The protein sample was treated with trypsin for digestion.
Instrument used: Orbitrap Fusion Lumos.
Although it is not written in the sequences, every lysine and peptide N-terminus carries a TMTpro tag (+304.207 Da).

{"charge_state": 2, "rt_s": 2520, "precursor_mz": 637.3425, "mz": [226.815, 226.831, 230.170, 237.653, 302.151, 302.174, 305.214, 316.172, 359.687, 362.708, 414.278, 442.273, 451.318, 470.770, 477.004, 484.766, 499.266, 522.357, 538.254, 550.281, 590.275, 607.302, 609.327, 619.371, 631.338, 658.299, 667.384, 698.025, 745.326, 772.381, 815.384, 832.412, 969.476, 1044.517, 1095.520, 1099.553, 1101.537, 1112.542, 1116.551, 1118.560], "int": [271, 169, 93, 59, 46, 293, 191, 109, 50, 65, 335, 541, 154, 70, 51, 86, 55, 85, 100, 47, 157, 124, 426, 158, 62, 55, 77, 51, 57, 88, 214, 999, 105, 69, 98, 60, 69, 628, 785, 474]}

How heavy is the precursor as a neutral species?
With 1.00728 as the proton mass, (m/z − 1.00728) × 2 = 1272.670 Da.

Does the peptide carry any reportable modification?
No, nothing to report.

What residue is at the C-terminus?
Arginine (R)

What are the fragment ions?
550.281 [y4+] | 607.302 [y5+] | 832.412 [y7+] | 442.273 [b1+] | 667.384 [b3+] | 362.708 [b4++] | 484.766 [b6++] | 590.275 [y5-NH3+] | 815.384 [y7-NH3+] | 414.278 [a1+] | 302.151 [GPF internal] | 658.299 [PQGPFM internal] | 305.214 [intact tag]

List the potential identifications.
HPQGPFMR
Chance of being right: 98%

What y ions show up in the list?
y4, y5 and y7.

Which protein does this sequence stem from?
Pyruvate carboxylase (Bd3861, Q6MGR3), residues 362 to 369.

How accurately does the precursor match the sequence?
The calculated m/z is 637.3434, so the error is -1.4 ppm.